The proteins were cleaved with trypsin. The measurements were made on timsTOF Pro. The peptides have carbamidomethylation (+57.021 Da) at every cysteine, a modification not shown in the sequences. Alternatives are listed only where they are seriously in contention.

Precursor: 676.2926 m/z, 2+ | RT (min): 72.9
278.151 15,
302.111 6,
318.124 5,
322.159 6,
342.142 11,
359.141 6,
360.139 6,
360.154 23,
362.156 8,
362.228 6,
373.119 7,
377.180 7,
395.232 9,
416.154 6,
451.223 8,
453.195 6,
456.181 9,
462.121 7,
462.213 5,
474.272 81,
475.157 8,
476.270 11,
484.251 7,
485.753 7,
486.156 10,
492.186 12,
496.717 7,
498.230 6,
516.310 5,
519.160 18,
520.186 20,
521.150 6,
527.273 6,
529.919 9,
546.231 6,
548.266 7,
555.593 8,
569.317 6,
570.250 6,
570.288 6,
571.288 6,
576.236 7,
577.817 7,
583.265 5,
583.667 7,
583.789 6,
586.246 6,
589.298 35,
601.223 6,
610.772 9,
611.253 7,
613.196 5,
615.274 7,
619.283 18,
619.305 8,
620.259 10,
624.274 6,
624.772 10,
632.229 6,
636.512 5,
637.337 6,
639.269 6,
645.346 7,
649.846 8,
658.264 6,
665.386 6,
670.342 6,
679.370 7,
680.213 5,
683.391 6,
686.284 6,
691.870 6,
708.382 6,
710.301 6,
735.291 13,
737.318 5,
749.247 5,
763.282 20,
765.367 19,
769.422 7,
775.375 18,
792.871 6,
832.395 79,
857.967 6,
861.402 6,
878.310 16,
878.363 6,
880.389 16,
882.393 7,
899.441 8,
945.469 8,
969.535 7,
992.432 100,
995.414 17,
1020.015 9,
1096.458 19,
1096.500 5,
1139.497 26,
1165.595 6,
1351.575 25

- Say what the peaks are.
  278.151 = y2, 474.272 = y4, 589.298 = y5, 775.375 = y6, 832.395 = y7, 992.432 = y8, 496.717 = y8^2, 1139.497 = y9, 570.250 = y9^2, 360.154 = b3, 520.186 = b4, 763.282 = b6, 878.310 = b7, 571.288 = y5-18, 342.142 = b3-18, 492.186 = a4, 735.291 = a6, 1351.575 = p, 302.111 = int WD, 498.230 = int WDPV, 519.160 = int CGWD

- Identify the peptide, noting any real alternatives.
  DPFCGWDPVMK - confident